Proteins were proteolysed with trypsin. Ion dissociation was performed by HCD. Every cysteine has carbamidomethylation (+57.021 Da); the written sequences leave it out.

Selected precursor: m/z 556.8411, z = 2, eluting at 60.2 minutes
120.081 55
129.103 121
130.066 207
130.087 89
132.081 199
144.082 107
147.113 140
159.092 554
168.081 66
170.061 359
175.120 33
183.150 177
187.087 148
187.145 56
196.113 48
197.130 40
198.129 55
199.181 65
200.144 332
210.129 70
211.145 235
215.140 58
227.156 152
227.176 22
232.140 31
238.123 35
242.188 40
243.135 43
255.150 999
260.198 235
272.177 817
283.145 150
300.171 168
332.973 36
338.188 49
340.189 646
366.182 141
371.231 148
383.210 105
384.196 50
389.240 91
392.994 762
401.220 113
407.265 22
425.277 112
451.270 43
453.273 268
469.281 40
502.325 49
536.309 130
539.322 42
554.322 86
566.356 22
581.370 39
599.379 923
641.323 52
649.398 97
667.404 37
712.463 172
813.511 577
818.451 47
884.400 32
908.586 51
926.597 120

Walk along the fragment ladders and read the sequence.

Neutral precursor mass: 1111.668 Da, from m/z 556.8411 at charge 2+.

y series, C-terminal residue first, counted from water plus a proton (19.018):
y1 147.113: +128.095 = K
y2 260.198: +113.085 = L/I
y3 389.240: +129.042 = E
y4 502.325: +113.085 = L/I
y5 599.379: +97.054 = P
y6 712.463: +113.084 = L/I
y7 813.511: +101.048 = T
y8 926.597: +113.086 = L/I
From: last y ion; to: whole peptide (MH+); difference: 186.08 = W

b ions read from the N-terminal end; the starting point is a proton (1.007):
b2 300.171: +299.164 = a gap that fits L/I + W (order open)
b3 401.220: +101.049 = T

Calculated mass 1111.664 Da; matched peptide WLTLPLEIK. Note that the steps do not separate L from I.

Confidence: near certain
Peak identities: y1-H2O (129.103), y1-NH3 (130.087), y1 (147.113), Imm-W (159.092), internal LP-CO (183.150), internal LT-CO (187.145), internal LT-H2O (197.130), internal LP (211.145), internal LT (215.140), y2-H2O (242.188), internal LE (243.135), y2 (260.198), a2 (272.177), b2 (300.171), internal PLE (340.189), y3-H2O (371.231), b3-H2O (383.210), y3 (389.240), b3 (401.220), internal LTLP (425.277), internal LPLE (453.273), y4 (502.325), y5-H2O (581.370), y5 (599.379), y6 (712.463), y7 (813.511), y8-H2O (908.586), y8 (926.597)